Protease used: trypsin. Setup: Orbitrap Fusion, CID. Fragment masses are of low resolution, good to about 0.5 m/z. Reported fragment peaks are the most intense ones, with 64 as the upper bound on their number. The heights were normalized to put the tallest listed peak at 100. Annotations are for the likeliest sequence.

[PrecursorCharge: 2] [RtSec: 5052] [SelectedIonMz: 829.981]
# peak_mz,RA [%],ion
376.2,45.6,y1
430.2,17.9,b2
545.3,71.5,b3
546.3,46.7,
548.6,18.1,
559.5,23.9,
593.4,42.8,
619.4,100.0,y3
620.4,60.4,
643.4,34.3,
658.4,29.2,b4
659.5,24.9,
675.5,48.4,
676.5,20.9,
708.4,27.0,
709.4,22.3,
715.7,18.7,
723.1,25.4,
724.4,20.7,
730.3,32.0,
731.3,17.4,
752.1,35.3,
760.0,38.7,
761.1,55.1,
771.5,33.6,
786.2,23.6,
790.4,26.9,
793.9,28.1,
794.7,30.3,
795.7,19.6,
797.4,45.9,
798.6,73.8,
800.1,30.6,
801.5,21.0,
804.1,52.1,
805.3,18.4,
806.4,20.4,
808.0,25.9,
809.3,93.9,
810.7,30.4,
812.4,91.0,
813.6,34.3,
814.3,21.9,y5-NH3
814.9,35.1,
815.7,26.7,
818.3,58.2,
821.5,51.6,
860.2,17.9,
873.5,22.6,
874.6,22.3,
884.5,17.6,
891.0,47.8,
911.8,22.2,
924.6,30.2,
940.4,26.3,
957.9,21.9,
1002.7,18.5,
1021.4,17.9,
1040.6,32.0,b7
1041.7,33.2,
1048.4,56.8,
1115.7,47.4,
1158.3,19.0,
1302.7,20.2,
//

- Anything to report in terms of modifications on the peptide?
  Yes, namely a TMT 6/10/11-plex tag on the N-terminus, acetylation on K5 and a TMT 6/10/11-plex tag on K10.

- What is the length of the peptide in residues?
  10 residues.

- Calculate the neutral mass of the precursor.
  1657.947 Da [(m/z − 1.00728) × 2].

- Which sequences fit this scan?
  [TMT6plex]-TVDLK[Acetyl]PDWGK[TMT6plex] - 95%